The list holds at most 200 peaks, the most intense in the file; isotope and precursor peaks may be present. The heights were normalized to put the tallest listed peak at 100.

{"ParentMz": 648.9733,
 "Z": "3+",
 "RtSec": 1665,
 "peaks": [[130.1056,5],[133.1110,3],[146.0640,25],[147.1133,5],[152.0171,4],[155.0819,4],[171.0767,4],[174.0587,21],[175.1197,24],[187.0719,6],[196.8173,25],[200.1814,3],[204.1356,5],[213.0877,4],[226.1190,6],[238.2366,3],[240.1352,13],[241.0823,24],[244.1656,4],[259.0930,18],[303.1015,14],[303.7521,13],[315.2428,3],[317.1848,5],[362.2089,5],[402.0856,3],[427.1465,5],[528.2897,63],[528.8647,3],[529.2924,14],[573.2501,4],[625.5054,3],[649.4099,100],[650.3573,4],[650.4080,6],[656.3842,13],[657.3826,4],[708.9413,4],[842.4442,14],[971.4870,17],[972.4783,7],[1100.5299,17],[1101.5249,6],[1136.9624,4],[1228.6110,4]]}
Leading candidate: (+42.01)-MEEEGVKEEGEKPQGAR
Estimated probability: 0.99
Not ruled out: none close
Mods: acetylation on the N-terminus
Monoisotopic mass: 1943.8895 Da
Precursor error: +4.4 ppm
Matched intensity: 53%
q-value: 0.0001
Protein: Pleckstrin homology domain containing O2 (PLEKHO2, A0A3Q2I1Y0)
Precursor neutral mass: 1943.898 Da
Stretches of unproven order: E3-V6, G10-E11, P13-A16
Peaks accounted for: y5 528.2897, a1 146.0640, int. EE-H2O 241.0823, y1 175.1197, b1 174.0587, int. EE 259.0930, y10 1100.5299, y9 971.4870, y8 842.4442, y5 isotope 529.2924, b2 303.1015, y6 656.3842, y10 isotope 1101.5249, int. PQ 226.1190, int. EG 187.0719, y11 1228.6110, y6 isotope 657.3826

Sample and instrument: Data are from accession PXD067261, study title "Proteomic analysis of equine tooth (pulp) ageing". Organism of origin: Equus caballus. Conditions of this sample: material: dental pulp of cheek tooth; extract: guanidine hydrochloride extract. Proteins were digested with trypsin. Acquisition was done on Q Exactive HF.